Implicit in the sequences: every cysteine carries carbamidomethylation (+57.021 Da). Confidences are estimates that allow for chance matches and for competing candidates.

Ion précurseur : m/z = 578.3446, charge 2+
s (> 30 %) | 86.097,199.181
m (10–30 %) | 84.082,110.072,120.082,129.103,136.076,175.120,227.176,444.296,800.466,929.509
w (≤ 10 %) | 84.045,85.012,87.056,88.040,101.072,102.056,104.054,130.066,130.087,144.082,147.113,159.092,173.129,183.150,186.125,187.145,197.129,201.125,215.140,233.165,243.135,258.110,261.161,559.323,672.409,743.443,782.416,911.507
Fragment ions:
y1 +R	175.120
y4 +GLV	444.296
y5 +D	559.323
y6 +I	672.409
y7 +A	743.443
y8 +G	800.466
y9 +E	929.509
b2 +LL	227.176
y9-H2O	911.507
a2	199.181
internal LE-CO	215.140
internal LE	243.135
internal EGA	258.110
immonium E-H2O	84.045
immonium L/I	86.097
immonium D	88.040
immonium E	102.056
Top hit: LLEGAIDGLVR (prob. 99%)
Chemical formula: C51H90N14O16 | Theoretical neutral mass: 1154.6659 Da | Mass error: +7.5 ppm | Explained intensity: 62% | Cleavages seen: 7 of 10 | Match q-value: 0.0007 | Measured neutral mass: 1154.675 Da | Residues the ladder does not order: G8-V10

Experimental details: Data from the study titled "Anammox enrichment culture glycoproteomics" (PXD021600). Species in the dataset: Candidatus Kuenenia stuttgartensis and Candidatus Brocadia sapporoensis. Conditions of this sample: material: enrichment culture biomass. Digestion: trypsin. Fragmentation: HCD; instrument: Q Exactive.